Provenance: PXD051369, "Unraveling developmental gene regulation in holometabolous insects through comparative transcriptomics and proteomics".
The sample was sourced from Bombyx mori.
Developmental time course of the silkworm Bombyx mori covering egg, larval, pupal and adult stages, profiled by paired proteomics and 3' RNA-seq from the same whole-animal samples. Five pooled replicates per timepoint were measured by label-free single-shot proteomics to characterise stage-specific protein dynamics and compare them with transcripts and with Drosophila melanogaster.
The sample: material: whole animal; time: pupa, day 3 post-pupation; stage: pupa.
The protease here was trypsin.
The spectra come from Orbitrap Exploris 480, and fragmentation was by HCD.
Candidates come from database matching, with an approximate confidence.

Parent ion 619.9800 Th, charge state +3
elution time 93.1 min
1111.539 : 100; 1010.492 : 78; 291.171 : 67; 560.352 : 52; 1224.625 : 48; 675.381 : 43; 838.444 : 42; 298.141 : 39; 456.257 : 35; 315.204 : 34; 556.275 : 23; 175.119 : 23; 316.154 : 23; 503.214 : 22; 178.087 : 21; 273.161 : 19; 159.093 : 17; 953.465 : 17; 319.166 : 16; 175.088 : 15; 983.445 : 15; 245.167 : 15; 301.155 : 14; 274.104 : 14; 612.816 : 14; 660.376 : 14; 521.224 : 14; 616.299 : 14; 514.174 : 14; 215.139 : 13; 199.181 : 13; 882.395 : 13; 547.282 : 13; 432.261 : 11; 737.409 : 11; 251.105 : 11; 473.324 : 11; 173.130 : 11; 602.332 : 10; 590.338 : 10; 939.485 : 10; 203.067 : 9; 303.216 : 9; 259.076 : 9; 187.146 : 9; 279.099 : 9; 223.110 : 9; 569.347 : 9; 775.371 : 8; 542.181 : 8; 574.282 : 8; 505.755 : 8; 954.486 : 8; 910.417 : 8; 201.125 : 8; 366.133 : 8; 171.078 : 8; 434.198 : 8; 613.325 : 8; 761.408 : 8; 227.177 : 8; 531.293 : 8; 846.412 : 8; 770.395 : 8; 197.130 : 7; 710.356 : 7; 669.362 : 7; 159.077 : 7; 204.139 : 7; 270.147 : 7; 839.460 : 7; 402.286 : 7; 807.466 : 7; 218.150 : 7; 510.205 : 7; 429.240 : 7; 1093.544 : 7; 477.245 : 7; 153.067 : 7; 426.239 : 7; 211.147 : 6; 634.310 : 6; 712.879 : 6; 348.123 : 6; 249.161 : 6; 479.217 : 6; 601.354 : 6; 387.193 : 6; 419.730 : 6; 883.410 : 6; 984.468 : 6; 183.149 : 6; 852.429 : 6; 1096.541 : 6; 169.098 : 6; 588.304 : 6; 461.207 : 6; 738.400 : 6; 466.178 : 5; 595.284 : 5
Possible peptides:
1. (+43.01)-LYNSILTGDYDSAVRK (prob. 80%)
Neutral mass: 1856.918 Da
Assigned peaks: {"internal TGD": 274.10, "y2": 303.22, "internal YDS-H2O": 348.12, "internal YDS": 366.13, "y3": 402.29, "y7(2+)": 419.73, "b3": 434.20, "y4": 473.32, "y8(2+)": 477.25, "y9(2+)": 505.76, "y10(2+)": 556.28, "y5": 560.35, "y11(2+)": 612.82, "b5-H2O": 616.30, "b5": 634.31, "y12(2+)": 669.36, "y6": 675.38, "y13(2+)": 712.88, "y7": 838.44, "y8": 953.47, "y9": 1010.49, "y10-H2O": 1093.54, "y10": 1111.54, "y11": 1224.63}